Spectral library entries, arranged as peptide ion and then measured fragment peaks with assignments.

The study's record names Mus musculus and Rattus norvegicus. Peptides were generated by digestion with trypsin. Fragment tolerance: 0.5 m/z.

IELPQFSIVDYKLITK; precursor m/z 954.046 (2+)
'345.31': 2
'361.27': 3 = y3
'373.19': 5
'460.11': 3
'474.47': 8 = y4
'518.11': 2
'555.30': 2
'573.42': 3
'597.39': 3
'602.48': 3 = y5
'619.42': 5
'633.43': 4
'652.92': 2
'672.39': 4
'689.57': 3
'700.52': 2 = a6
'710.73': 2
'719.26': 6
'728.23': 10 = y12^2
'732.46': 5
'733.22': 3
'734.48': 2
'747.50': 2 = y6-H2O
'758.98': 11
'765.48': 23 = y6
'767.61': 8
'769.52': 3
'774.50': 2
'776.47': 100 = y13^2
'777.09': 12
'782.23': 5
'783.23': 5
'787.54': 8 = a7
'797.51': 2 = b7-H2O
'815.39': 5 = b7
'817.40': 3
'818.53': 5
'819.51': 3
'823.93': 5
'833.01': 35 = y14^2
'833.64': 5
'855.76': 2
'856.65': 5
'874.54': 3
'875.63': 3
'880.51': 21 = y7
'881.64': 2 = y7 M+1
'890.60': 2
'893.89': 2
'897.65': 3
'900.49': 5
'903.57': 2
'904.50': 2
'905.68': 6
'910.55': 4 = b8-H2O
'911.71': 2 = b8-H2O M+1
'918.59': 2
'961.51': 3 = y8-H2O
'979.60': 32 = y8
'984.69': 3
'990.73': 2
'991.72': 5
'992.63': 6
'993.53': 2
'1012.96': 3
'1027.69': 2 = b9
'1057.30': 4
'1063.62': 4
'1078.74': 3
'1079.59': 2
'1084.82': 4
'1086.27': 6
'1090.57': 3
'1091.53': 3
'1092.71': 17 = y9
'1093.74': 2 = y9 M+1
'1115.35': 3
'1142.71': 7 = b10
'1146.28': 3
'1147.48': 3
'1148.58': 2
'1161.78': 3 = y10-H2O
'1179.75': 41 = y10
'1191.69': 4
'1199.48': 2
'1206.98': 4
'1294.80': 3
'1304.80': 9
'1305.86': 3
'1308.94': 3
'1326.81': 33 = y11
'1327.88': 3 = y11 M+1
'1405.91': 2
'1417.97': 3
'1454.90': 6 = y12
'1546.95': 3 = b13
'1551.91': 32 = y13
'1552.89': 2 = y13 M+1
'1660.06': 8 = b14
'1665.23': 2
ID confidence: 0.99